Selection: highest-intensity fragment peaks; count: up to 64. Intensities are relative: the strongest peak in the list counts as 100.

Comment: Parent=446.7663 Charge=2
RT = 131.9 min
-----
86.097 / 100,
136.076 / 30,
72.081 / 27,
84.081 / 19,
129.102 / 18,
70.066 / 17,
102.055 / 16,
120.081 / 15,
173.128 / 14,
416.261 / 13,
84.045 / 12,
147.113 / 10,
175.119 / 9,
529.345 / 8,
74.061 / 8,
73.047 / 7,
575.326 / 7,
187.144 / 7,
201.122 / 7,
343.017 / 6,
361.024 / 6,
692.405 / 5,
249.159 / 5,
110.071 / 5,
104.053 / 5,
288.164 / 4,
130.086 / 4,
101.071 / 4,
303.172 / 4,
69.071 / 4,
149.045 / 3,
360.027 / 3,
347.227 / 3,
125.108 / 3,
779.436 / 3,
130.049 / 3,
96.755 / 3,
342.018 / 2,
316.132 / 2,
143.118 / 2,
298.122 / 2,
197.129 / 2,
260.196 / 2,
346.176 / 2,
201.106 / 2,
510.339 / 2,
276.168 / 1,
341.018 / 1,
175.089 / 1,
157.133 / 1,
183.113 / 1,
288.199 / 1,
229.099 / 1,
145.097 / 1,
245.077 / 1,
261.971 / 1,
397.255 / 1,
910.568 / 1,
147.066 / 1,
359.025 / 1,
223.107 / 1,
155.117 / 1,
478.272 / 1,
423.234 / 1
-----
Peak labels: 175.119 is y1 | 303.172 is y2 | 416.261 is y3 | 529.345 is y4 | 692.405 is y5 | 779.436 is y6 | 201.122 is b2 | 183.113 is b2-H2O | 346.176 is b3-H2O | 173.128 is a2 | 84.045 is immonium Q-NH3 | 86.097 is immonium L/I | 101.071 is immonium Q | 136.076 is immonium Y
Suggested sequence: LSYLLQR
Certainty: 0.99
Elemental formula: C41H69N11O11
Mass error: +0.3 ppm
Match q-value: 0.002
Protein: Alpha-actinin (TRIADDRAFT_37811, B3S0V2)
Residues: 388-394

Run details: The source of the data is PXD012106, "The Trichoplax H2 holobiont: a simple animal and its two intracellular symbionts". Sample from Trichoplax sp. H2. Conditions of this sample: material: whole animals. Protease used: trypsin. Instrument: Q Exactive, HCD.